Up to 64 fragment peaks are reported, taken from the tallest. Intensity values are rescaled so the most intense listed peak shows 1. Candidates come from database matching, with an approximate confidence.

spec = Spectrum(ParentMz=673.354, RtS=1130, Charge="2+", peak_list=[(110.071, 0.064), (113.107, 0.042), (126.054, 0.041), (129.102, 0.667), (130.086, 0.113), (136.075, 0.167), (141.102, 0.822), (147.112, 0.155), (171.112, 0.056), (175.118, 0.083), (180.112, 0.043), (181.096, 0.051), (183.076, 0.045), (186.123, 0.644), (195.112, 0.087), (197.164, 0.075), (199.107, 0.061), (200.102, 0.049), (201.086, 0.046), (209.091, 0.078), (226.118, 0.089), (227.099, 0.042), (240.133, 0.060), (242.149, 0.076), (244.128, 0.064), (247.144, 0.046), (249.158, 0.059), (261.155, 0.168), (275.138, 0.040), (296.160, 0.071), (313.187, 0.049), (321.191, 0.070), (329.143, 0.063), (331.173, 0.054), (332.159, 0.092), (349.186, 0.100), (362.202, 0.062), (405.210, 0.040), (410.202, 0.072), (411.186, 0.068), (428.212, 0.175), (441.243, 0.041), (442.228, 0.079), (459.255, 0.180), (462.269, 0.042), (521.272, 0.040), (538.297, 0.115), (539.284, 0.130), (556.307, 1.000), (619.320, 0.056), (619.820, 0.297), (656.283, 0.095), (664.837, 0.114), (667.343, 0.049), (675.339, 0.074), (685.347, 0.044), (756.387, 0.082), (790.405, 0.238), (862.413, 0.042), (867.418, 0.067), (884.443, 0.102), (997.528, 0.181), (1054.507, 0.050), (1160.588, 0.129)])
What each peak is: y1 147.112; y2 261.155; y3 362.202; y4 459.255; y5 556.307; y6 685.347; y7 756.387; y8 884.443; y9 997.528; y10 1160.588; b1 186.123; b2 349.186; b3 462.269; b6 790.405; y1-H2O 129.102; y1-NH3 130.086; y2-NH3 244.128; y4-H2O 441.243; y4-NH3 442.228; y5-H2O 538.297; y5-NH3 539.284; y6-H2O 667.343; y8-NH3 867.418; b2-H2O 331.173; b2-NH3 332.159; a2 321.191; p-NH3(2+) 664.837; int(PT-CO) 171.112; int(PT-H2O) 181.096; int(AE-H2O) 183.076; int(PP) 195.112; int(PT) 199.107; int(QA) 200.102; int(AE) 201.086; int(IQ) 242.149; int(PPT) 296.160; int(IQA) 313.187; int(QAE) 329.143; int(YIQ) 405.210; int(PPTN) 410.202; Imm-Y 136.075
First choice: [+57.0215]-KYIQAEPPTNK (prob. 85%)
Chemical formula: C60H96N16O19
Calculated monoisotopic mass: 1344.7038 Da
Explained intensity: 70%
Cleavages seen: 10 of 10
Protein match: SWI/SNF complex subunit SMARCC2 (SMARCC2, Q8TAQ2)
Location: 37-47
Precursor neutral mass: 1344.693 Da

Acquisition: The sample was taken from Homo sapiens. Experimental condition: strain: Expi293F; material: purified recombinant PBAF complex bound to acetylated nucleosome; treatment: DSS cross-linking with ADP-BeF3. Cleaved with trypsin. Fragmentation: HCD; instrument: Q Exactive.